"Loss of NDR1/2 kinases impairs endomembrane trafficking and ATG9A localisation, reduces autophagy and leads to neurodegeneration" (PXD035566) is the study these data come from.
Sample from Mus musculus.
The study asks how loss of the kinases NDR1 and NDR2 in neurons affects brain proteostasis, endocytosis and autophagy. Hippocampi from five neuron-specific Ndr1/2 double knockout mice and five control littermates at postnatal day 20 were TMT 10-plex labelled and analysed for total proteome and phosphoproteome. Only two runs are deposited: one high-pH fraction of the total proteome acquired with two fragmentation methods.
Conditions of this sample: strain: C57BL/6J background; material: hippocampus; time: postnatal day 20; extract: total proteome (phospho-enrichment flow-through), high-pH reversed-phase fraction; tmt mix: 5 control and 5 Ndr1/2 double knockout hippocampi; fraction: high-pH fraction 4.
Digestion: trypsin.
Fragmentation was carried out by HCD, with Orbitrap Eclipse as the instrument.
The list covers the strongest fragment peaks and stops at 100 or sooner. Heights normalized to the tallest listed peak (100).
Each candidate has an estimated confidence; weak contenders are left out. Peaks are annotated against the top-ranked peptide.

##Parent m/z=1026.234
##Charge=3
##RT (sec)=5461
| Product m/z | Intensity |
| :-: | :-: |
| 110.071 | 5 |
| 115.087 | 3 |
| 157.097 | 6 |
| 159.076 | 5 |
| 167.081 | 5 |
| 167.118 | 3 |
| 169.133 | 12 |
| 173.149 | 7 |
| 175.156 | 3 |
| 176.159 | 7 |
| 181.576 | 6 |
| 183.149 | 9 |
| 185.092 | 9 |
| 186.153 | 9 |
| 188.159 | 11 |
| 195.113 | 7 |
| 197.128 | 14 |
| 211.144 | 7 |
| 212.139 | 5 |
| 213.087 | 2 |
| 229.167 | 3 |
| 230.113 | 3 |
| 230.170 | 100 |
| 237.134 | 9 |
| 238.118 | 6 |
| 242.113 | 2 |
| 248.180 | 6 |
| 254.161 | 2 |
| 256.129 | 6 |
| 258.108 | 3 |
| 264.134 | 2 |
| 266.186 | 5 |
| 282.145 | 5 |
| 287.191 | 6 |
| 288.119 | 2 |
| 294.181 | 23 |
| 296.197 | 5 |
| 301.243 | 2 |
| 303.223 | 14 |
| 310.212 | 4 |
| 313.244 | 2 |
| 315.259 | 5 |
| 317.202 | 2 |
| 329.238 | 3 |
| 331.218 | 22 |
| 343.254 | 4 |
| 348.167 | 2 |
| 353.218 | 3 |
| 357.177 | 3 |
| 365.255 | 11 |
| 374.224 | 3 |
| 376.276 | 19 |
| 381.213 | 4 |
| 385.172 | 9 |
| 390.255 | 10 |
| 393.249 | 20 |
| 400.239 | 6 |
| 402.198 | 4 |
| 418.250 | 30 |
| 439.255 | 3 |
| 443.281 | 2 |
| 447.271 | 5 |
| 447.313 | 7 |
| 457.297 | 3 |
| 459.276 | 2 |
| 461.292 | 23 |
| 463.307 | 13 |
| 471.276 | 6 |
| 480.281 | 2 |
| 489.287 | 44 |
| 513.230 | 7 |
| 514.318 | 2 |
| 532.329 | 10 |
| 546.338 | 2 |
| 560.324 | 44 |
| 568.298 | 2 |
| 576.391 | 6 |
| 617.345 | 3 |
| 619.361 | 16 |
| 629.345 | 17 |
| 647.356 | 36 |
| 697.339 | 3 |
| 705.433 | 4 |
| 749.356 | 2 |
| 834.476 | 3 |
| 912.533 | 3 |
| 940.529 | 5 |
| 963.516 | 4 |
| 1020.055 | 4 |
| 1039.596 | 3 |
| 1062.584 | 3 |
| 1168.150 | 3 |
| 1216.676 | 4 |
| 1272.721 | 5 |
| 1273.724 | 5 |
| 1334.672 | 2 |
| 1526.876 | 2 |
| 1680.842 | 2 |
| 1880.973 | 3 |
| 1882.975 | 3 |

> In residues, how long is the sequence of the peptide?
Residues: 25.

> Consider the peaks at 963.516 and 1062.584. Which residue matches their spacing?
The distance between the peaks is 99.068, which fits the residue mass of valine (V), 99.068.

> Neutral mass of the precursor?
Neutral mass: 3075.680 Da; formula: (m/z − 1.00728) × 3.

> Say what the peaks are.
y1+ +K[TMT6plex] (376.276), y2+ +S (463.307), y3+ +L (576.391), y4+ +E (705.433), y4++ (353.218), y5+ +E (834.476), y6+ +E (963.516), y7+ +V (1062.584), y9+ +PI (1272.721), b1+ +[TMT6plex]-T (331.218), b2+ +S (418.250), b3+ +A (489.287), b4+ +A (560.324), b5+ +S (647.356), b8+ +PPV (940.529), b9+ +V (1039.596), b2-H2O+ (400.239), b3-H2O+ (471.276), b5-H2O+ (629.345), a1+ (303.223), a2+ (390.255), a3+ (461.292), a4+ (532.329), a5+ (619.361), a8+ (912.533), int. SAA (230.113), int. ASP-H2O (238.118), int. ASP (256.129), int. SPP-H2O (264.134), int. SPP (282.145), int. SAE (288.119), int. PPV (294.181), int. PVV (296.197), int. PIV (310.212), int. SPPV (381.213), int. PSAE (385.172), int. PPVV (393.249), int. PIVE (439.255), int. PVVPS (480.281), int. PSAEQ (513.230), int. PIVEE (568.298), int. PIVEEE (697.339), tag ion (230.170), y9+ isotope (1273.724)

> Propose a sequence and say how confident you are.
[TMT6plex]-TSAASPPVVPSAEQPRPIVEEELSK[TMT6plex]
Est. probability: 99%
Close rivals: none

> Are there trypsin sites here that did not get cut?
Zero missed sites.

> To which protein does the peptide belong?
Protein phosphatase inhibitor 2 (Ppp1r2, Q9DCL8), residues 19 to 43.